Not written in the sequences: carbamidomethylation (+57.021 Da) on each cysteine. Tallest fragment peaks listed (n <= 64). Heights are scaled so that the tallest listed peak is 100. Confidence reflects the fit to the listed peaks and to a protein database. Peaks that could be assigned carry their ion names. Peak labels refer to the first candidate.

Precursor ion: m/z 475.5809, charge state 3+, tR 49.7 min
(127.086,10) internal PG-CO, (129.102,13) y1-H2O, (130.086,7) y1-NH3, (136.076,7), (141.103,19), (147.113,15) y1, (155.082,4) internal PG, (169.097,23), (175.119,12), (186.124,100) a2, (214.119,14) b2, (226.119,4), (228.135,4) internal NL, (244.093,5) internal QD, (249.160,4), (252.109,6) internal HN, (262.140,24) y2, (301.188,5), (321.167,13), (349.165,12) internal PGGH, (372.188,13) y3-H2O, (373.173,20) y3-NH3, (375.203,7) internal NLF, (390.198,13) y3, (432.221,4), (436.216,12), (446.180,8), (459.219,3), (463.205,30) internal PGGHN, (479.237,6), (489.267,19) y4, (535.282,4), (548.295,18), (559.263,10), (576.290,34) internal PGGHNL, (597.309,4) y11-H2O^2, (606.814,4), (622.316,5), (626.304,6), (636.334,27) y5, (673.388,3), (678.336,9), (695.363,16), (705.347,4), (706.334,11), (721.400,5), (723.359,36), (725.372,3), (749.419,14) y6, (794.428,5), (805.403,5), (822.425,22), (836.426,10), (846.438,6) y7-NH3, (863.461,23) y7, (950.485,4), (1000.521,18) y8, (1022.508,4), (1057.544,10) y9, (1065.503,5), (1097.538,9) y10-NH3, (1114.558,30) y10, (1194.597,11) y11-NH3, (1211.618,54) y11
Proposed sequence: NVPGGHNLFVQDK [99%]
PTMs: none | Elemental formula: C63H97N19O19 | Explained intensity: 64% | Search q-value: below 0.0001 | Observed mass: 1423.721 Da | Residues the ladder does not order: N1-V2

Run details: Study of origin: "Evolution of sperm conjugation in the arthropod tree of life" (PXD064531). The sample: organism: Cuerna striata; material: spermatostyles (pooled from several males); extract: SDS-PAGE gel slice, in-gel tryptic digest; fraction: gel slice 3. Digestion enzyme: trypsin. Instrument of acquisition: Orbitrap Fusion Lumos.